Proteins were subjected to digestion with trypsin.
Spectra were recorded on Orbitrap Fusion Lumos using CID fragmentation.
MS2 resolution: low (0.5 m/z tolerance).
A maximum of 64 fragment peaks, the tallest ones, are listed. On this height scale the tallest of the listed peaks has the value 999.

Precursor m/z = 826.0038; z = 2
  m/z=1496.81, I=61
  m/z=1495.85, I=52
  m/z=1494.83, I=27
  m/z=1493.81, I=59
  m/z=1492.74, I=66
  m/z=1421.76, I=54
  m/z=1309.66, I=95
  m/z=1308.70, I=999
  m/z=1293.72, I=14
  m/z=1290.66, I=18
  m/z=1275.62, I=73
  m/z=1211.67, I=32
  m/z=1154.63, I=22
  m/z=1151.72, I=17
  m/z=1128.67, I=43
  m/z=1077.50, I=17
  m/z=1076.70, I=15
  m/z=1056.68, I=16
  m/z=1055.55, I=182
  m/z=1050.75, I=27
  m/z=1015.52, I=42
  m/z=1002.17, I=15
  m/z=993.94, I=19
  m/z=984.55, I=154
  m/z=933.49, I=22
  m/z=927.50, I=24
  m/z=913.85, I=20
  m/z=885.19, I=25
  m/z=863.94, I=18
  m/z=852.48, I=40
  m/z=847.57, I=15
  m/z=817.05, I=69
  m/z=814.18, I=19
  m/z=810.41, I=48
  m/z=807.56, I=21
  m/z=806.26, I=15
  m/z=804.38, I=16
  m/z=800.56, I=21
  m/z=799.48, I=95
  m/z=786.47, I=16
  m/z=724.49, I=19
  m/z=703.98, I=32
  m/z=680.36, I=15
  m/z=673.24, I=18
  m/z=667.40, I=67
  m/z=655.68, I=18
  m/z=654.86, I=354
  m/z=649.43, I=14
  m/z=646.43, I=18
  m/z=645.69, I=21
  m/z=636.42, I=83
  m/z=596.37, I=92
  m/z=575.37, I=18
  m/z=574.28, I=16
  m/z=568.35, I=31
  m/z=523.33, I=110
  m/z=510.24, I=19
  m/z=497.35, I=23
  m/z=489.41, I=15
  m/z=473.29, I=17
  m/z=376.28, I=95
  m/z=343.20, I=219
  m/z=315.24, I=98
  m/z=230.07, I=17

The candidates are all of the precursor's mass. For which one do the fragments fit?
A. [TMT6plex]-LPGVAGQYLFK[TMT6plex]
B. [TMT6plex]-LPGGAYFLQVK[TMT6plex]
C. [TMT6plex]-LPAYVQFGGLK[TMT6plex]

It is A, [TMT6plex]-LPGVAGQYLFK[TMT6plex].

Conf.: 99%
Annotation: 315.24 = a1; 343.20 = b1; 376.28 = y1; 497.35 = b3; 523.33 = y2; 568.35 = a4; 596.37 = b4; 636.42 = y3; 649.43 = b5-H2O; 654.86 = y10++; 667.40 = b5; 799.48 = y4; 800.56 = y4 M+1; 817.05 = precursor-H2O++; 852.48 = b7; 927.50 = y5; 984.55 = y6; 1015.52 = b8; 1055.55 = y7; 1056.68 = y7 M+1; 1128.67 = b9; 1154.63 = y8; 1211.67 = y9; 1275.62 = b10; 1308.70 = y10; 1309.66 = y10 M+1